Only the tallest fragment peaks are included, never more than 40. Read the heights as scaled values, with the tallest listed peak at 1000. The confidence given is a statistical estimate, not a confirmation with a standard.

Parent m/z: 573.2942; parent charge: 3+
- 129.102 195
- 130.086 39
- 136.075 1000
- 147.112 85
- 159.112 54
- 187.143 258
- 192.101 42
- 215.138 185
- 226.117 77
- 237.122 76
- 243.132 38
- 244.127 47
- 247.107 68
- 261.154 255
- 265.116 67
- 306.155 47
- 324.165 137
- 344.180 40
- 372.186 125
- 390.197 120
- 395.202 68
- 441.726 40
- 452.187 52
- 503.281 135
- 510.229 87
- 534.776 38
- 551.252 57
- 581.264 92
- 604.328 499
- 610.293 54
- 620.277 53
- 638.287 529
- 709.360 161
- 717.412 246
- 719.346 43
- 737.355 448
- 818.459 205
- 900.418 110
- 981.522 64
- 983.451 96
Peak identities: 147.11 (y1 +K); 261.15 (y2 +N); 390.20 (y3 +E); 503.28 (y4 +L); 604.33 (y5 +T); 717.41 (y6 +I); 818.46 (y7 +T); 981.52 (y8 +Y); 324.17 (b3 +SVH); 395.20 (b4 +A); 510.23 (b5 +D); 581.26 (b6 +A); 638.29 (b7 +G); 737.36 (b8 +V); 900.42 (b9 +Y); 129.10 (y1-H2O); 130.09 (y1-NH3); 244.13 (y2-NH3); 372.19 (y3-H2O); 306.16 (b3-H2O); 620.28 (b7-H2O); 719.35 (b8-H2O); 983.45 (b10-H2O); 159.11 (a2); 610.29 (a7); 709.36 (a8); 187.14 (int(TI-CO)); 215.14 (int(TI)); 237.12 (int(YT-CO)); 243.13 (int(LE)); 247.11 (int(YT-H2O)); 265.12 (int(YT)); 344.18 (int(TLE)); 136.08 (imm(Y))
Matches:
  SVHADAGVYTITLENK, probability 99%
Modified residues: none; Molecular formula: C75H120N20O26; Calculated mass: 1716.8683 Da; Precursor mass error: -4.4 ppm; Bond coverage: 13 of 15; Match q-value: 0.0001; Measured neutral mass: 1716.861 Da; Residues the ladder does not order: S1-H3

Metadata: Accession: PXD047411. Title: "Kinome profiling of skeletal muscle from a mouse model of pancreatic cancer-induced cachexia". Taxonomy: Mus musculus. Recorded for this sample: strain: C57BL/6J; material: quadriceps muscle; extract: multiplexed kinase inhibitor bead enrichment. The peptides result from digestion with trypsin. Instrument: Q Exactive HF (fragmentation by HCD).